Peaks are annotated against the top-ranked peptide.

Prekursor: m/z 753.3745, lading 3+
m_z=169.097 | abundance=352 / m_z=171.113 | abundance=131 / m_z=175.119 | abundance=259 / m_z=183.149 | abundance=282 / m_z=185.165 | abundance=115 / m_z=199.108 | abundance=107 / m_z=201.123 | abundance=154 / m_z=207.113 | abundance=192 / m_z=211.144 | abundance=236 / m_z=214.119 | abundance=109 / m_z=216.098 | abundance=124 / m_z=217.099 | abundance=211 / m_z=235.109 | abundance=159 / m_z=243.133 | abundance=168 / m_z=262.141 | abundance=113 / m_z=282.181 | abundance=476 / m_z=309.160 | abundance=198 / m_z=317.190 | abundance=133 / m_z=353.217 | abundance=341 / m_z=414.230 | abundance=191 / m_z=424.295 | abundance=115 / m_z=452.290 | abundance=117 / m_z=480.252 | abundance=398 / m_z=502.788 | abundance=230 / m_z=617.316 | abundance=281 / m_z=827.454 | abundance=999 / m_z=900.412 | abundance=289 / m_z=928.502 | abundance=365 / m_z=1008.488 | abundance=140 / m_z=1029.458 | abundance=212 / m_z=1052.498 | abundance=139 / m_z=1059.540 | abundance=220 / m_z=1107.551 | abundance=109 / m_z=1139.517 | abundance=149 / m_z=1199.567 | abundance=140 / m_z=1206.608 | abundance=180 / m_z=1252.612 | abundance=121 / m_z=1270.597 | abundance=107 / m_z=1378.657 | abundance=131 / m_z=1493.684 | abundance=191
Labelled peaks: 827.454 = y7, 282.181 = b3, 480.252 = y4, 928.502 = y8, 169.097 = b2, 353.217 = b4, 183.149 = int(PL-28), 617.316 = y5, 175.119 = y1, 211.144 = int(PL), 1059.540 = y9, 309.160 = y5(2+), 207.113 = int(YA-28), 1493.684 = y13, 414.230 = y7(2+), 1206.608 = y10, 235.109 = int(YA), 1199.567 = b12, 1052.498 = b11, 317.190 = y3, 1378.657 = y12, 171.113 = int(AV), 452.290 = b5, 424.295 = a5, 214.119 = int(VN), 199.108 = int(TP)
Top hit: APLAVNAQDGDFMTPLHYAAR, 99%
Calculated mass: 2257.0950 Da | Backbone bonds with an ion: 14 of 20 | Measured neutral mass: 2257.102 Da

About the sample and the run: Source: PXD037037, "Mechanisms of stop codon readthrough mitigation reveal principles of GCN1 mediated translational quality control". Species in the dataset: Caenorhabditis elegans and Homo sapiens. Peptides were produced with trypsin as the protease. MS2 spectra: HCD, acquired on Q Exactive HF.